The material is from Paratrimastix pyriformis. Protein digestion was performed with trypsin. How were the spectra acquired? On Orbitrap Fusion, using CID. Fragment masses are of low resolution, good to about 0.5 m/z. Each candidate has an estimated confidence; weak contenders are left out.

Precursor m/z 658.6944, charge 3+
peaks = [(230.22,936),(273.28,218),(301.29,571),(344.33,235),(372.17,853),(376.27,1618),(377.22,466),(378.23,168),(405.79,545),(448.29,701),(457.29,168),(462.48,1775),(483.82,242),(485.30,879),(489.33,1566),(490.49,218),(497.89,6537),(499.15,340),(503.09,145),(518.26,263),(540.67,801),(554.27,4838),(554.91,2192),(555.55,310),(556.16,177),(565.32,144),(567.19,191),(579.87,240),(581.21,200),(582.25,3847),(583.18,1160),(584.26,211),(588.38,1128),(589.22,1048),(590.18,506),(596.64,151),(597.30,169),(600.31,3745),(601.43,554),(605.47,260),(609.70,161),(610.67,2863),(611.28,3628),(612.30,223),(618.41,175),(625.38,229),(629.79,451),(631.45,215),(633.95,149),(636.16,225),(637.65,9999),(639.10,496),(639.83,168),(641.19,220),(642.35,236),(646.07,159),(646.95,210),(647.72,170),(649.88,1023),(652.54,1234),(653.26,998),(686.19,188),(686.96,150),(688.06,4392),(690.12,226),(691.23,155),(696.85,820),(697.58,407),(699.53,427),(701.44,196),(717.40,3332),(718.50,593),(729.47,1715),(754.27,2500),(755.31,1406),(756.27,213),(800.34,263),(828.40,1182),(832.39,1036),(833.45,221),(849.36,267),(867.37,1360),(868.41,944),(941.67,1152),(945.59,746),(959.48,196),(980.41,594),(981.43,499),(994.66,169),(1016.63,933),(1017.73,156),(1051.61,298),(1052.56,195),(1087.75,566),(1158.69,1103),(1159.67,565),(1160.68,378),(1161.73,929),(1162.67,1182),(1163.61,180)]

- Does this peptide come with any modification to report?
  Yes, the following: a TMT 6/10/11-plex tag on the N-terminus and oxidation on M15.

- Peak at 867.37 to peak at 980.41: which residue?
  It works out to 113.04, which fits leucine or isoleucine (L/I) (residue mass 113.08).

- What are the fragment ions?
  a1 at 301.29, b6(2+) at 405.79, b7(2+) at 462.48, y3 at 485.30, b8(2+) at 497.89, b9(2+) at 554.27, y4 at 582.25, y4 isotope at 583.18, b10(2+) at 610.67, y5 at 653.26, b12-H2O(2+) at 688.06, b12(2+) at 696.85, y6 at 754.27, y6 isotope at 755.31, y7-H2O at 849.36, y7 at 867.37, y7 isotope at 868.41, y8 at 980.41, y9 at 1051.61, y9 isotope at 1052.56

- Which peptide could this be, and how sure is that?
  1. [+229.1629]-VTHGEGLAILTAPYM[+15.9949]R, firm, 99%

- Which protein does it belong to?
  NADH-dependent butanol dehydrogenase A (PAPYR_276, A0ABQ8UVA6), residues 282 to 297.

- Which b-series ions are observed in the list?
  b6, b7, b8, b9, b10 and b12.

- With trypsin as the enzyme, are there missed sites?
  The peptide contains none.